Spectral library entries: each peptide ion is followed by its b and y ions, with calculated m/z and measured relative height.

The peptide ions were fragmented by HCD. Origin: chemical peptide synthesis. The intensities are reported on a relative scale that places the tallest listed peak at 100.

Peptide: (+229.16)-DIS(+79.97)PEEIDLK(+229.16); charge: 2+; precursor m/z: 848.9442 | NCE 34
345.197, 90 (b1+)
376.276, 53 (y1+)
458.281, 24 (b2+)
489.360, 100 (y2+)
604.387, 26 (y3+)
717.471, 21 (y4+)
846.513, 14 (y5+)
851.375, 3 (b5+)
975.556, 5 (y6+)
1072.609, 54 (y7+)
1208.529, 5 (b8+)
1352.691, 5 (y9+)

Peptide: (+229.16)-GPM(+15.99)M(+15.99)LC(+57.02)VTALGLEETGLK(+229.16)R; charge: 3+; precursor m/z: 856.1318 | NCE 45
175.119, 84 (y1+)
287.192, 69 (b1+)
351.745, 10 (y4++)
384.244, 14 (b2+)
402.269, 27 (y5++)
466.790, 16 (y6++)
531.280, 43 (b3+)
532.377, 10 (y2+)
616.364, 13 (y9++)
645.461, 5 (y3+)
672.906, 13 (y10++)
678.315, 27 (b4+)
702.482, 26 (y4+)
708.425, 24 (y11++)
758.948, 13 (y12++)
791.399, 23 (b5+)
803.530, 45 (y5+)
808.483, 6 (y13++)
932.573, 44 (y6+)
951.430, 11 (b6+)
1061.615, 43 (y7+)
1174.699, 22 (y8+)
1231.721, 100 (y9+)
1344.805, 40 (y10+)
1415.842, 33 (y11+)
1516.890, 31 (y12+)
1615.958, 10 (y13+)
1775.989, 8 (y14+)

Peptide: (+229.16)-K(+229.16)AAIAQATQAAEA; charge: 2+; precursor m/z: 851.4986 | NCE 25
219.098, 1 (y2+)
361.172, 2 (y4+)
489.230, 4 (y5+)
521.345, 5 (b6++)
556.863, 7 (b7++)
587.428, 2 (b1+)
590.278, 3 (y6+)
607.387, 14 (b8++)
671.416, 43 (b9++)
706.935, 89 (b10++)
729.502, 2 (b3+)
742.453, 84 (b11++)
806.975, 100 (b12++)
913.624, 4 (b5+)
1041.682, 5 (b6+)
1112.719, 6 (b7+)
1213.767, 6 (b8+)
1341.825, 1 (b9+)

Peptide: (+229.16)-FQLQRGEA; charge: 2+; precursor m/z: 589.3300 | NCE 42
377.239, 35 (b1+)
432.220, 10 (y4+)
451.774, 21 (b5++)
505.297, 100 (b2+)
544.806, 11 (b7++)
560.279, 9 (y5+)
618.381, 49 (b3+)
673.363, 15 (y6+)
746.440, 28 (b4+)
801.421, 21 (y7+)

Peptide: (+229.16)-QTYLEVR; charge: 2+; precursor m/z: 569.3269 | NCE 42
175.119, 91 (y1+)
274.187, 100 (y2+)
358.229, 33 (b1+)
403.230, 4 (y3+)
459.276, 38 (b2+)
516.314, 5 (y4+)
622.340, 57 (b3+)
679.377, 7 (y5+)
735.424, 34 (b4+)
780.425, 13 (y6+)
864.466, 32 (b5+)

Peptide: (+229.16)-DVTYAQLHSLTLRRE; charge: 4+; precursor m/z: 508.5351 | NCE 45
148.060, 1 (y1+)
304.162, 8 (y2+)
337.861, 4 (y8+++)
345.197, 83 (b1+)
394.243, 3 (y6++)
437.759, 22 (y7++)
444.266, 73 (b2+)
506.288, 31 (y8++)
545.313, 100 (b3+)
562.830, 18 (y9++)
626.860, 6 (y10++)
662.378, 11 (y11++)
674.394, 2 (y5+)
708.377, 35 (b4+)
743.910, 2 (y12++)
779.414, 13 (b5+)
787.478, 2 (y6+)
874.510, 4 (y7+)
907.472, 4 (b6+)
1011.569, 1 (y8+)

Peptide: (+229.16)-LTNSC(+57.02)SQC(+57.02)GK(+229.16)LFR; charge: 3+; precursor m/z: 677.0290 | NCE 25
175.119, 56 (y1+)
322.187, 7 (y2+)
343.254, 29 (b1+)
425.279, 11 (y5++)
444.302, 11 (b2+)
505.294, 7 (y6++)
558.345, 7 (b3+)
569.324, 7 (y7++)
612.840, 13 (y8++)
645.377, 33 (b4+)
736.371, 11 (y10++)
793.392, 22 (y11++)
797.908, 18 (b10++)
805.408, 11 (b5+)
843.916, 80 (y12++)
849.551, 9 (y5+)
854.450, 18 (b11++)
927.984, 100 (b12++)
1009.581, 9 (y6+)
1020.498, 9 (b7+)

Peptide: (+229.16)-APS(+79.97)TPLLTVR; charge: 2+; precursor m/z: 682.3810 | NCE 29
175.119, 30 (y1+)
274.187, 5 (y2+)
301.207, 100 (b1+)
375.235, 7 (y3+)
398.260, 2 (b2+)
488.319, 5 (y4+)
532.281, 3 (y9++)
565.258, 3 (b3+)
666.306, 3 (b4+)
698.456, 21 (y6+)
799.504, 25 (y7+)
876.443, 2 (b6+)
989.527, 5 (b7+)
1063.555, 6 (y9+)

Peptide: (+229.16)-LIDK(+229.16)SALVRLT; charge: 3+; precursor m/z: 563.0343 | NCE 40
120.066, 6 (y1+)
233.150, 7 (y2+)
343.254, 43 (b1+)
389.251, 5 (y3+)
456.338, 14 (b2+)
464.815, 13 (b4++)
488.319, 6 (y4+)
508.331, 31 (b5++)
543.850, 98 (b6++)
558.869, 68 (y8++)
571.365, 60 (b3+)
600.392, 100 (b7++)
601.403, 14 (y5+)
616.382, 16 (y9++)
649.926, 41 (b8++)
672.440, 8 (y6+)
672.924, 26 (y10++)
759.472, 9 (y7+)
1231.757, 2 (y9+)
1344.841, 2 (y10+)

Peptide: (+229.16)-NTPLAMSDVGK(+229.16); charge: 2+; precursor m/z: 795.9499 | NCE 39
344.213, 100 (b1+)
376.276, 81 (y1+)
433.297, 60 (y2+)
445.261, 86 (b2+)
532.366, 74 (y3+)
647.393, 19 (y4+)
655.398, 30 (b4+)
726.435, 30 (b5+)
734.425, 36 (y5+)
857.475, 12 (b6+)
865.465, 29 (y6+)
936.502, 23 (y7+)
944.507, 4 (b7+)
1049.586, 6 (y8+)
1059.534, 27 (b8+)
1146.639, 30 (y9+)
1158.603, 7 (b9+)

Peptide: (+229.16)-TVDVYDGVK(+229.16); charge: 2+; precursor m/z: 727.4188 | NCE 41
331.218, 36 (b1+)
376.276, 39 (y1+)
430.286, 14 (b2+)
475.344, 5 (y2+)
532.366, 56 (y3+)
545.313, 100 (b3+)
644.382, 20 (b4+)
647.393, 11 (y4+)
807.445, 6 (b5+)
810.456, 13 (y5+)
909.524, 8 (y6+)
922.472, 23 (b6+)
979.493, 10 (b7+)
1078.562, 3 (b8+)
1123.620, 3 (y8+)

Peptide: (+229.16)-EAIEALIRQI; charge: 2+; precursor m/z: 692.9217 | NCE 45
132.102, 3 (y1+)
260.160, 6 (y2+)
359.213, 60 (b1+)
416.262, 11 (y3+)
430.250, 54 (b2+)
529.346, 9 (y4+)
543.334, 38 (b3+)
563.345, 11 (b8++)
642.430, 4 (y5+)
672.377, 87 (b4+)
713.467, 20 (y6+)
743.414, 100 (b5+)
842.509, 8 (y7+)
856.498, 35 (b6+)
955.594, 4 (y8+)
969.582, 6 (b7+)
1026.631, 12 (y9+)

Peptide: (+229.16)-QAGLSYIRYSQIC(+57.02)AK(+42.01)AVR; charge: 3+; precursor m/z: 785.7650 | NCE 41
175.119, 100 (y1+)
274.187, 13 (y2+)
345.224, 10 (y3+)
358.229, 47 (b1+)
429.266, 13 (b2+)
430.245, 7 (y7++)
486.287, 29 (b3+)
515.330, 13 (y4+)
559.830, 10 (b8++)
586.367, 15 (y5+)
599.371, 32 (b4+)
684.877, 8 (b10++)
686.403, 55 (b5+)
746.398, 28 (y6+)
748.907, 23 (b11++)
805.449, 5 (b12++)
849.467, 24 (b6+)
859.482, 17 (y7+)
885.464, 12 (b13++)
962.551, 14 (b7+)
987.540, 14 (y8+)
999.533, 8 (y17++)
1074.572, 18 (y9+)
1237.636, 24 (y10+)

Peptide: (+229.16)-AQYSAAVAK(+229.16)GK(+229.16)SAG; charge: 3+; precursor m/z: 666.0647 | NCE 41
301.207, 82 (b1+)
429.266, 100 (b2+)
503.326, 24 (y6++)
538.845, 29 (y7++)
588.379, 35 (y8++)
591.366, 18 (y4+)
592.329, 12 (b3+)
623.898, 12 (y9++)
648.388, 82 (y5+)
674.903, 18 (b9++)
679.361, 12 (b4+)
702.932, 12 (y11++)
703.414, 24 (b10++)
750.398, 59 (b5+)
784.464, 35 (y12++)
821.435, 65 (b6+)
848.493, 47 (y13++)
991.541, 18 (b8+)
1005.646, 18 (y6+)
1076.683, 41 (y7+)
1246.788, 18 (y9+)